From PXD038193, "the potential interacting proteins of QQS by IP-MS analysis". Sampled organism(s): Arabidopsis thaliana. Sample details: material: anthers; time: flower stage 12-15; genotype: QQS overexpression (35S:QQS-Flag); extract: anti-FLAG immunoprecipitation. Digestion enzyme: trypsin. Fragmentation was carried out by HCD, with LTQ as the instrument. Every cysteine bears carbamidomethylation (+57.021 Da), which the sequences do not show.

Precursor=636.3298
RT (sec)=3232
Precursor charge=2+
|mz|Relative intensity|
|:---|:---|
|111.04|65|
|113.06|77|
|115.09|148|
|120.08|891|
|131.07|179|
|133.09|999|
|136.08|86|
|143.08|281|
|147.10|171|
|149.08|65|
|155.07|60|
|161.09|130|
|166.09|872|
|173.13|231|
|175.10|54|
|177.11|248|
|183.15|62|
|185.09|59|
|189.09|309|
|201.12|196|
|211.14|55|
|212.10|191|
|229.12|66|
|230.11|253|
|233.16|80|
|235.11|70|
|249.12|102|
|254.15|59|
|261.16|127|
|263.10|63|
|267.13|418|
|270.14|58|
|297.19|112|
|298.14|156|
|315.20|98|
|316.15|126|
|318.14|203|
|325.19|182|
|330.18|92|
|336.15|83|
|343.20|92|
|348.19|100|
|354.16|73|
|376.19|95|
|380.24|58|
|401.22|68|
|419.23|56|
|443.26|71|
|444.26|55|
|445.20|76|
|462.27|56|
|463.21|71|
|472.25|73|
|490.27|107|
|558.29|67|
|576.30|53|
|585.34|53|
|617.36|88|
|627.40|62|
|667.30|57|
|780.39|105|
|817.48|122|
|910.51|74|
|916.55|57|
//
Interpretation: AASLFLDSISTF (confidence 99%)
Mass error: +0.4 ppm; Matched intensity: 48%; Bond coverage: 7 of 11; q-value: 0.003; Protein: 26S proteasome non-ATPase regulatory subunit 6 homolog (RPN7, Q93Y35); Protein's organism: Arabidopsis thaliana
Ion assignments: a2 115.09 | immonium F 120.08 | b2 143.08 | y1 166.09 | b3-H2O 212.10 | b3 230.11 | y2-H2O 249.12 | y2 267.13 | internal LDS-H2O 298.14 | a4 315.20 | internal LDS 316.15 | b4-H2O 325.19 | internal SLF-H2O 330.18 | y3-H2O 336.15 | b4 343.20 | internal SLF 348.19 | y3 354.16 | internal FLD 376.19 | internal ASLF 419.23 | a5 462.27 | b5-H2O 472.25 | b5 490.27 | b6-H2O 585.34